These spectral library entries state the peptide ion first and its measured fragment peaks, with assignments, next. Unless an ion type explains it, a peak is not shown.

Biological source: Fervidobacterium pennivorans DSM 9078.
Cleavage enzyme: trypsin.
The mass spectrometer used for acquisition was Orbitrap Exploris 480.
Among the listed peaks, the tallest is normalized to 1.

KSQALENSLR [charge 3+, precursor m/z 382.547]
489.278 = 1.00 [y4]
415.230 = 0.73 [b4]
175.119 = 0.65 [y1]
618.321 = 0.54 [y5]
375.235 = 0.34 [y3]
601.296 = 0.32 [y5-NH3]
287.135 = 0.30 [int SQA]
600.310 = 0.29 [y5-H2O]
528.314 = 0.23 [b5]
173.129 = 0.20 [int SL-CO]
472.250 = 0.19 [y4-NH3]
288.203 = 0.18 [y2]
344.194 = 0.17 [b3]
398.205 = 0.17 [b4-NH3]
397.219 = 0.14 [b4-H2O]
216.098 = 0.11 [int SQ]
158.092 = 0.11 [y1-NH3]
201.124 = 0.10 [int SL]
387.235 = 0.08 [a4]
510.303 = 0.07 [b5-H2O]
200.103 = 0.07 [int QA]
471.266 = 0.07 [y4-H2O]
500.320 = 0.06 [a5]
216.135 = 0.06 [b2]
400.219 = 0.06 [int SQAL]
198.124 = 0.06 [b2-H2O]
Conf.: confident